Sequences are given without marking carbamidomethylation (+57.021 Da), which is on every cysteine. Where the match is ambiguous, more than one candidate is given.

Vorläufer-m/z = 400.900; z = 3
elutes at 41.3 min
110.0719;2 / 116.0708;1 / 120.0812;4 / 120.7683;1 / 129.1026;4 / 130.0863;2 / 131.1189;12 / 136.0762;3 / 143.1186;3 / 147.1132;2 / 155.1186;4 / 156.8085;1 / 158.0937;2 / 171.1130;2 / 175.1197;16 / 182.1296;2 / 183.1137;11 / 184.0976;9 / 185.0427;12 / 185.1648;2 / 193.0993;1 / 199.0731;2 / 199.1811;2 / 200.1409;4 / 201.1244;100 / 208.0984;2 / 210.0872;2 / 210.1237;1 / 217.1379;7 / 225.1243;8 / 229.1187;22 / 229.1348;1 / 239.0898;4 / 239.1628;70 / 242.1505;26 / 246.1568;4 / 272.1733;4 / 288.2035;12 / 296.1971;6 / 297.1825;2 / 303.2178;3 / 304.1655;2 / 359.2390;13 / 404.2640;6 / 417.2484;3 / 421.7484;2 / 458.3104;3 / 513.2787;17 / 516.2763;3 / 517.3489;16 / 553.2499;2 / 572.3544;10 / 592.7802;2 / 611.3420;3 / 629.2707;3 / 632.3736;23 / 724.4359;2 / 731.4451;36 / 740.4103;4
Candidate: N[Deamidated]LLQVDLTKR
Certainty: 90%
Modifications: deamidation on N1
Formula: C52H93N15O17
Measured neutral mass: 1199.678 Da
Assignments: 175.1197 = y1, 303.2178 = y2, 404.2640 = y3, 517.3489 = y4, 632.3736 = y5, 731.4451 = y6, 229.1187 = b2, 158.0937 = y1-17, 201.1244 = a2, 242.1505 = int LQ

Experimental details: The biological material was derived from Homo sapiens. The enzyme used for digestion was trypsin. Frag. method: HCD.